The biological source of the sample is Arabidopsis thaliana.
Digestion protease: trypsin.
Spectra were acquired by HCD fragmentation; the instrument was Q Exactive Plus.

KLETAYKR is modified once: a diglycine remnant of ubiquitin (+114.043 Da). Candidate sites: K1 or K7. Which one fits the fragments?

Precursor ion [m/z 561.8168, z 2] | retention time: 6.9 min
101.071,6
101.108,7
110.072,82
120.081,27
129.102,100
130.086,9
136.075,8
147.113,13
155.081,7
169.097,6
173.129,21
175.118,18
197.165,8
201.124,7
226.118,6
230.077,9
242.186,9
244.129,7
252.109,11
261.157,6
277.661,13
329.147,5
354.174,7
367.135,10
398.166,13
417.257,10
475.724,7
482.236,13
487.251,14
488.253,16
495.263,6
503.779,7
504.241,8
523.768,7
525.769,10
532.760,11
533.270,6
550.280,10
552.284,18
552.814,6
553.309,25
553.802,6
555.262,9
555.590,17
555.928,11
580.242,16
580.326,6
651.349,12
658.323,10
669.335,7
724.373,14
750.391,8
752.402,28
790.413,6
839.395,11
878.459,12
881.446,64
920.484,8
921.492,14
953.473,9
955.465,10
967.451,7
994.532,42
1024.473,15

The site is K7, that is, KLETAYK(gg)R. Checked against y5 at 752.402, y6 at 881.446 and y7 at 994.532: K7 fits, no fit for K1.

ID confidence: 0.99
Assigned peaks: 101.108 -> a1 | 136.075 -> Y immonium | 175.118 -> y1 | 242.186 -> b2 | 417.257 -> y2 | 552.814 -> precursor-H2O 2+ | 553.309 -> precursor-NH3 2+ | 580.326 -> y3 | 651.349 -> y4 | 752.402 -> y5 | 881.446 -> y6 | 994.532 -> y7